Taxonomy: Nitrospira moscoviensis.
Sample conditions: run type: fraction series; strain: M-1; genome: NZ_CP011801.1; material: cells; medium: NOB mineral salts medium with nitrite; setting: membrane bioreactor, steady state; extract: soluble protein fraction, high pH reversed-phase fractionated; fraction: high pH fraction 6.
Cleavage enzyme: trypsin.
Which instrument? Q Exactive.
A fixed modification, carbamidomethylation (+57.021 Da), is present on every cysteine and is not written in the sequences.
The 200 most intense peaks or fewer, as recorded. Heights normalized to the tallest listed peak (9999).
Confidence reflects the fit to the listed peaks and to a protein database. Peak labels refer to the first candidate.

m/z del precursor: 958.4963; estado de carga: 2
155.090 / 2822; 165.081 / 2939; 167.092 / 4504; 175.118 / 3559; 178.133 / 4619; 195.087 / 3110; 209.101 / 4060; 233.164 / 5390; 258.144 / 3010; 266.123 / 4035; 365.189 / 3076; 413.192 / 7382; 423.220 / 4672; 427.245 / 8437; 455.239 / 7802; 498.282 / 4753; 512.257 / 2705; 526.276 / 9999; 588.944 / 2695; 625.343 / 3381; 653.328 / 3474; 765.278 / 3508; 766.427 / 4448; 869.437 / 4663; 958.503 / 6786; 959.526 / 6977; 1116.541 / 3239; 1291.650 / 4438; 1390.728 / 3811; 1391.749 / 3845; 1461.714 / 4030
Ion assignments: b(5) = 526.276, a(4) = 427.245, b(4) = 455.239, internal-FGHA = 413.192, parent^2 = 958.503, a(2) = 233.164, a(5) = 498.282, y(3) = 423.220, y(10) = 1291.650, internal-GHA = 266.123, y(11) = 1390.728, b(6) = 625.343, internal-GHAV = 365.189, y(2)-H2O = 258.144
ID: IFGHAVTVYYKDVFEK
Reliability: 90%
Modifications: none; Explained intensity: 54%; Cleavages seen: 4 of 15; Protein's organism: Nitrospira moscoviensis; Neutral mass: 1914.978 Da; Stretches of unproven order: I1-H4, T7-V13, F14-K16